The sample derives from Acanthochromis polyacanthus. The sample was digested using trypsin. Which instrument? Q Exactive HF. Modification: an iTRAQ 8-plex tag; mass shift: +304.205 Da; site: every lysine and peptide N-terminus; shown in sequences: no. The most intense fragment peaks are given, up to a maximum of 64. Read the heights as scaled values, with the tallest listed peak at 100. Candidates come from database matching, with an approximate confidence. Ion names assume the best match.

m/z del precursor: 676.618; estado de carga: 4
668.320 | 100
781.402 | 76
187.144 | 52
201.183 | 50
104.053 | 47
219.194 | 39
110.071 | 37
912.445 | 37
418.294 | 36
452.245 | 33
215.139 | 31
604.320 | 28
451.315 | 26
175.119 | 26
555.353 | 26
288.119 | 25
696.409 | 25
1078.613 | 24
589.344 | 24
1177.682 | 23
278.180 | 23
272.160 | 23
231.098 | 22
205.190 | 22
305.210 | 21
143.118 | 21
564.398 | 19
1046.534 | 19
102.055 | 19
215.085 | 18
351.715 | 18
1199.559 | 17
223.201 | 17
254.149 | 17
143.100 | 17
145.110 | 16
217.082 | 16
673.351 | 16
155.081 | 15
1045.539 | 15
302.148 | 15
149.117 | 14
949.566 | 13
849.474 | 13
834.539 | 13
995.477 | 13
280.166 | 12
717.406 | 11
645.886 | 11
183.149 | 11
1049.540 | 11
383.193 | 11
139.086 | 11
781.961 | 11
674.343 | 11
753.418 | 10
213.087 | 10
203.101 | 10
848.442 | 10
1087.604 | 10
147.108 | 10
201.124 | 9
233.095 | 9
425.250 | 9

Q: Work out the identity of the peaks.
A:
668.320 → b3
781.402 → b4
104.053 → imm(M)
912.445 → b5
452.245 → b1
604.320 → b3-CH4SO
175.119 → y1
288.119 → internal-TEG
696.409 → y9²⁺
1078.613 → y6
589.344 → y7²⁺
1177.682 → y7
272.160 → internal-GIT
305.210 → whole tag
102.055 → imm(E)
1199.559 → b8
254.149 → internal-GIT-H2O
949.566 → y5
834.539 → y4
995.477 → b6-H2O
717.406 → b4-CH4SO
645.886 → y8²⁺
848.442 → b5-CH4SO

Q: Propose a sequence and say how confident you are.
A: M(ox)TDIMTEGITIVEDINKR, 0.99

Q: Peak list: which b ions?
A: b1, b3, b4, b5 and b8.